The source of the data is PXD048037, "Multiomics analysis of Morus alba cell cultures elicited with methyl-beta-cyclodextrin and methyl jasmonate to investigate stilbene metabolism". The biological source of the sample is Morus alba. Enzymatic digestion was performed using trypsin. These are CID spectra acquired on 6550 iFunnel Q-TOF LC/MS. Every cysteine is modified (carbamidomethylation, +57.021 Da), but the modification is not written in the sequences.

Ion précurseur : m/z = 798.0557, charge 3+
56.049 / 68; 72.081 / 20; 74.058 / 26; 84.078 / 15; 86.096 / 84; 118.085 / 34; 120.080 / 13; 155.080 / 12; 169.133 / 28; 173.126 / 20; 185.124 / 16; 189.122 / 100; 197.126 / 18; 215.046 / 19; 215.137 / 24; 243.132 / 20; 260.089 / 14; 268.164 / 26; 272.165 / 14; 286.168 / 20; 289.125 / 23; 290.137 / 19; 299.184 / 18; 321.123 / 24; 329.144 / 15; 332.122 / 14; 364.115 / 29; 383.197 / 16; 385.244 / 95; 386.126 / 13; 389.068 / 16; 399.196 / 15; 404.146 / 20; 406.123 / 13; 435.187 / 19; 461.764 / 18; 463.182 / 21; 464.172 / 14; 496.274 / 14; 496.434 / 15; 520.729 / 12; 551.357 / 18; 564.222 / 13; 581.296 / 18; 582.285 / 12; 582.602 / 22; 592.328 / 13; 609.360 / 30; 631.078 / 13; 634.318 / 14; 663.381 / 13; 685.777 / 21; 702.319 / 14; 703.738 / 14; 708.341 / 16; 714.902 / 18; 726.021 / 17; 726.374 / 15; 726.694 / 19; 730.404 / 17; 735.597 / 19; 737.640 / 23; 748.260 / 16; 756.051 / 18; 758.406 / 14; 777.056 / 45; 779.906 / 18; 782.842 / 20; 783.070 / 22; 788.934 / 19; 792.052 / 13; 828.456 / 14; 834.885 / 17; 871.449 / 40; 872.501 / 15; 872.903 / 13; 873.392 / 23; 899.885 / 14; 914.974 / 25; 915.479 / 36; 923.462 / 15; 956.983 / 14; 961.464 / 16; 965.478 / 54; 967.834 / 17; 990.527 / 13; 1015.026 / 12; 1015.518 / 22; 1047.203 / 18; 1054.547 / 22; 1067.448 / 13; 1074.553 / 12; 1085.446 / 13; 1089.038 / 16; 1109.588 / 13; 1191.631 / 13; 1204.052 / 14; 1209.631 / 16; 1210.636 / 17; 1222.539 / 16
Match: SEM(ox)VTSPSLEEIIHYDLWAR (60%)
Assignments: 72.081 -> imm(V), 74.058 -> imm(T), 86.096 -> imm(L/I), 364.115 -> b3+, 435.187 -> a4+, 463.182 -> b4+, 792.052 -> parent-H2O+++, 871.449 -> y14++, 914.974 -> y15++, 915.479 -> y15++ isotope, 956.983 -> y16-NH3++, 965.478 -> y16++, 1015.026 -> y17++